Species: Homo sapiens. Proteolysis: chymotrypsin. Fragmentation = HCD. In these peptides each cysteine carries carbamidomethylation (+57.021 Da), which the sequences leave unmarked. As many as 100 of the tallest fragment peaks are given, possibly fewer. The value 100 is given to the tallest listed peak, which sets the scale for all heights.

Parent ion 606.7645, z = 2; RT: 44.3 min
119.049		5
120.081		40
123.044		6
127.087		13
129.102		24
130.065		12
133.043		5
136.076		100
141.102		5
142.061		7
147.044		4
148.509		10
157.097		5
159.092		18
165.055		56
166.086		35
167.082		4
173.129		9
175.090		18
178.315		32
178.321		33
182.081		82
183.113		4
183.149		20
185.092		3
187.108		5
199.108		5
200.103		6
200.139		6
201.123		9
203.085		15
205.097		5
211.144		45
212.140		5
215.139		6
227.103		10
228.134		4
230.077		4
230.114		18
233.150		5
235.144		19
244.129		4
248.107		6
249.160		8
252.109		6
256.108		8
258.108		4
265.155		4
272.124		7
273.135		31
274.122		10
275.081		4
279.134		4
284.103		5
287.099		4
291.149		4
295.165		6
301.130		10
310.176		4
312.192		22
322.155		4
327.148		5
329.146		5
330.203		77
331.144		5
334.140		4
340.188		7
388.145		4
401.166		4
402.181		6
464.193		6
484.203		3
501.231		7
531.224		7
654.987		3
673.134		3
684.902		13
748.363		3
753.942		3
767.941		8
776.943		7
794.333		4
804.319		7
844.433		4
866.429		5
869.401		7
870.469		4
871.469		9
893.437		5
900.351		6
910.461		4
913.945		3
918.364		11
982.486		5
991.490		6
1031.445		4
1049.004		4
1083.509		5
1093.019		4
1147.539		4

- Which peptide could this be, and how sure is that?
    AMAQETGDNLY, 99%

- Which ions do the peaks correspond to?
  136.076 Y immonium, 175.090 a2, 182.081 y1, 203.085 b2, 256.108 b3-H2O, 274.122 b3, 287.099 internal-GDN, 295.165 y2, 329.146 internal-AQE, 331.144 internal-MAQ, 388.145 internal-TGDN, 402.181 b4, 531.224 b5, 804.319 b8, 900.351 b9-H2O, 918.364 b9, 1031.445 b10

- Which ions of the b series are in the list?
  b2, b3, b4, b5, b8, b9 and b10.

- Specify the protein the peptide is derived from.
  Complement C4-A (C4A, P0C0L4), residues 1219 to 1229 (not unique: other genes encoding it, 1).